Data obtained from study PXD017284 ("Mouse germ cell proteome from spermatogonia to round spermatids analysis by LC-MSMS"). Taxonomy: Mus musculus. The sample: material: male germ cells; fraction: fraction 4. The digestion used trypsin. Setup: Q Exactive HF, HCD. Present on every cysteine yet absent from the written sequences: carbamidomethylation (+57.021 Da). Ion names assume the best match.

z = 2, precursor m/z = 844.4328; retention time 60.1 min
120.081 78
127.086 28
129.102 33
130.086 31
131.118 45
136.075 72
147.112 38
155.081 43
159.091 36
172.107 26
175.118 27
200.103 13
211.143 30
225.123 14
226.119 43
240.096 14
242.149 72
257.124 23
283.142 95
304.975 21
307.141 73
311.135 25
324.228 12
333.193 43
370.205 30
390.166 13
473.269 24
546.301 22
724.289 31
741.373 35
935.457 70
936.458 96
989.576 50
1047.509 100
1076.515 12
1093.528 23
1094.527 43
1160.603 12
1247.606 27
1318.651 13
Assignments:
147.112: y1 +K
307.141: y2 +C
724.289: y6
1047.509: y9 +PLL
1160.603: y10 +L
1318.651: y12 +AS
242.149: b2 +LQ
370.205: b3 +Q
129.102: y1-H2O
130.086: y1-NH3
225.123: b2-NH3
324.228: int(LPL)
Top hit: LQQASLPLLSNTN[Deamidated]CK
Match confidence: 80%
Alternative assignments: LQQASLPLLSN[Deamidated]TNCK (prob. 15%)
Localization is not certain.
Protein's organism: Bos taurus